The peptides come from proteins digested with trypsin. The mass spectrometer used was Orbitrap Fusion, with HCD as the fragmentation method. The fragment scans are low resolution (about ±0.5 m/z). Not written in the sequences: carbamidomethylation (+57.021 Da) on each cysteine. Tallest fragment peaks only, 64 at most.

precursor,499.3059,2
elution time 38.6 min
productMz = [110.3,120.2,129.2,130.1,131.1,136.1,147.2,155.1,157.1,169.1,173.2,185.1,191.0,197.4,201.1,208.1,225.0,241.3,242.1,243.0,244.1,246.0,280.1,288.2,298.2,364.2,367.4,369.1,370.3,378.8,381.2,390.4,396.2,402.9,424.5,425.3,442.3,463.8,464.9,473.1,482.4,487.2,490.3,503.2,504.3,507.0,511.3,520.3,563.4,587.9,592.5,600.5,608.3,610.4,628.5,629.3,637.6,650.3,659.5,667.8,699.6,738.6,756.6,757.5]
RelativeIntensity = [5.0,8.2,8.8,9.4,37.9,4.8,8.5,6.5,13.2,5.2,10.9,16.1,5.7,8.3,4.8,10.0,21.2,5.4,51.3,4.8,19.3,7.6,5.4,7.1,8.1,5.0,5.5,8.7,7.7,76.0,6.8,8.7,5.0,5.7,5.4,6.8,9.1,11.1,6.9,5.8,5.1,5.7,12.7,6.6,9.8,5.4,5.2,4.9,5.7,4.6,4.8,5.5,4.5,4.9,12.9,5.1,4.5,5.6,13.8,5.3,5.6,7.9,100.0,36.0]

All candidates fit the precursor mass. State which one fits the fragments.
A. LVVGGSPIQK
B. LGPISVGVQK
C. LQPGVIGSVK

Final answer: C, LQPGVIGSVK.

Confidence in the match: 0.99
Peak labels: y1 147.2, y4 390.4, y7 659.5, y8 756.6, y8(2+) 378.8, b2 242.1, y1-H2O 129.2, y1-NH3 130.1, precursor-H2O(2+) 490.3, y8 isotope 757.5